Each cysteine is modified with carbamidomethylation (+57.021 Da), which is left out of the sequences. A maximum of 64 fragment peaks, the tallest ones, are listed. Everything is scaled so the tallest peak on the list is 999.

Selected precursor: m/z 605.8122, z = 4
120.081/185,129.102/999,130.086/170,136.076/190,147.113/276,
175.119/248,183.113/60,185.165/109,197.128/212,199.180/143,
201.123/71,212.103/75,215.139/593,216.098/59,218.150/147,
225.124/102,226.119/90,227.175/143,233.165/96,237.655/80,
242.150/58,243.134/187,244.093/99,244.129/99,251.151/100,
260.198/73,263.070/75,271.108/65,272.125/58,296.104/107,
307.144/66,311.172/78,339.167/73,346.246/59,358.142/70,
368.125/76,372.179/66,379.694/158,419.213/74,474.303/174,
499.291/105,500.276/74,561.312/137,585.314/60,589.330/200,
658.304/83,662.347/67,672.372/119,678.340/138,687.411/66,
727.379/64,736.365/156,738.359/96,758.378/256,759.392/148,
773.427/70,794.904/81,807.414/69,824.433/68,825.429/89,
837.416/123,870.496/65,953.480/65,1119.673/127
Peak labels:
  147.11 y1 +K
  218.15 y2 +A
  346.25 y3 +K
  474.30 y5 +GA
  237.66 y5 2+
  589.33 y6 +D
  736.37 y7 +M[Oxidation]
  837.42 y8 +T
  419.21 y8 2+
  243.13 b2 +EL
  129.10 y1-H2O
  130.09 y1-NH3
  201.12 y2-NH3
  672.37 y7-CH4SO
  225.12 b2-H2O
  339.17 b3-H2O
  662.35 b11-H2O 2+
  215.14 a2
  807.41 precursor 3+
  244.09 int DGA
  372.18 int LEE
Best match: ELNEDKLEKLEELTM[Oxidation]DGAKAK
Estimated confidence: 90%
Alternatives: none
Mods: oxidation on M15
Formula: C102H174N26O39S
Monoisotopic mass: 2419.2152 Da
Mass error: +1.8 ppm
Share of listed intensity explained: 47%
Bond coverage: 8 of 20
Organism: Homo sapiens
Neutral mass: 2419.220 Da

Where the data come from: The sample is from Homo sapiens. Sample conditions: clinical group: histologically normal; time: fetal; material: gut; extract: basic reversed-phase peptide fractionation; method: basic reversed-phase fractionation, LTQ Orbitrap Elite; fraction: 13. Protein cleavage by trypsin. Precursor fragmentation: HCD.